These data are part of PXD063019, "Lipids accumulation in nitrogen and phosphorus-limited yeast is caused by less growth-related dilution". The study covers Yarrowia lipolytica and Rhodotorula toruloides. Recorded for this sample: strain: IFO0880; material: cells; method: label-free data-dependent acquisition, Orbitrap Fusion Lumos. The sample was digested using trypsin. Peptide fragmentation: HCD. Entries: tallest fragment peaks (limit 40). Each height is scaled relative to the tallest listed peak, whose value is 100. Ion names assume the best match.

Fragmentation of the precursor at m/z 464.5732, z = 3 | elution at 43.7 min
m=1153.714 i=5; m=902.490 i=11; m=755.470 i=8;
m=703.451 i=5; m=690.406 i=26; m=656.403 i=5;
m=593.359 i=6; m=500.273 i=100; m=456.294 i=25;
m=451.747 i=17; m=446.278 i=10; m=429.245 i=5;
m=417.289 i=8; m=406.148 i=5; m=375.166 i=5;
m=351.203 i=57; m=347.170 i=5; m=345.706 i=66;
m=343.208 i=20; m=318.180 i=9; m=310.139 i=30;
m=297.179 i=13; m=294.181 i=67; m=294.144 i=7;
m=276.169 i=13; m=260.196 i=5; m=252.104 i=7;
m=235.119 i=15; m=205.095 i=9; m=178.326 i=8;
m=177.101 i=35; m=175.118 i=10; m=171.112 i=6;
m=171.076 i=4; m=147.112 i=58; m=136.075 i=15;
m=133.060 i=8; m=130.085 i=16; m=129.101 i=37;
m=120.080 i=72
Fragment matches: immonium F = 120.080, y1 = 175.118, a2 = 177.101, b2 = 205.095, int(PH) = 235.119, y5^2 = 297.179, int(PPD) = 310.139, y3 = 343.208, y6^2 = 345.706, b4-H2O = 375.166, y8^2 = 451.747, y4 = 456.294, y9^2 = 500.273, y5 = 593.359, y6 = 690.406, y8 = 902.490
Match: GFTSPPDPHIPAR
Certainty: confident
Calculated mass: 1390.6993 Da | Backbone bonds with an ion: 8 of 12 | Observed mass: 1390.698 Da